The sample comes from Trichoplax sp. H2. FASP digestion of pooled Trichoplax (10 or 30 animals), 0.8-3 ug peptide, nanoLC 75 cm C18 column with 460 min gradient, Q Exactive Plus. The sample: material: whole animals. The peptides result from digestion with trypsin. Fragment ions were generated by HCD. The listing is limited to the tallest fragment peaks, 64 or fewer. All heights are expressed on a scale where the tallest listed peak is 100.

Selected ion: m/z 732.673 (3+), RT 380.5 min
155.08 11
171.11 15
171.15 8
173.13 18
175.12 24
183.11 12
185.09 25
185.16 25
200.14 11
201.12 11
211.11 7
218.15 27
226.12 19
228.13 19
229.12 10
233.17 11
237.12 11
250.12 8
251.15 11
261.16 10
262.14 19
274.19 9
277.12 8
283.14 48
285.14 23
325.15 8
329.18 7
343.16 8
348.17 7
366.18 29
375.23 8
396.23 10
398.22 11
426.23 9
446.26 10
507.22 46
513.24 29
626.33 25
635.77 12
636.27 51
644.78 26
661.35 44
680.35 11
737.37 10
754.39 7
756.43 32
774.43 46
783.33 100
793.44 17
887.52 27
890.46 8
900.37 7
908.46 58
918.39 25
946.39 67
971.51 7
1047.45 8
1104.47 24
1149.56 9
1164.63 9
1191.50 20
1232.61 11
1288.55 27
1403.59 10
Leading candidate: GPQLFHLDPSGTYFEC[+57.0215]EAK, 99%
PTMs: carbamidomethylation on C16; Formula: C99H142N24O31S; Calculated monoisotopic mass: 2194.9994 Da; Cleavages seen: 14 of 18; Neutral mass: 2194.997 Da; Residues the ladder does not order: G1-P2, F5-H6, C16-E17, A18-K19
What each peak is: y2+ at 218.15, y4+ at 507.22, y5+ at 636.27, y6+ at 783.33, y7+ at 946.39, y8+ at 1047.45, y9+ at 1104.47, y10+ at 1191.50, y11+ at 1288.55, y11++ at 644.78, y12+ at 1403.59, b2+ at 155.08, b3+ at 283.14, b4+ at 396.23, b6+ at 680.35, b7+ at 793.44, b8+ at 908.46, b11+ at 1149.56, y2-H2O+ at 200.14, y2-NH3+ at 201.12, y3-H2O+ at 329.18, y11-H2O++ at 635.77, b8-H2O+ at 890.46, b12-H2O+ at 1232.61, int. PS at 185.09, int. PQ at 226.12, int. LD at 229.12, int. LF-CO at 233.17, int. HL at 251.15, int. LF at 261.16, int. FE at 277.12, int. FH at 285.14, int. PSGT at 343.16, int. HLD at 366.18, int. LFH at 398.22, int. FHLD at 513.24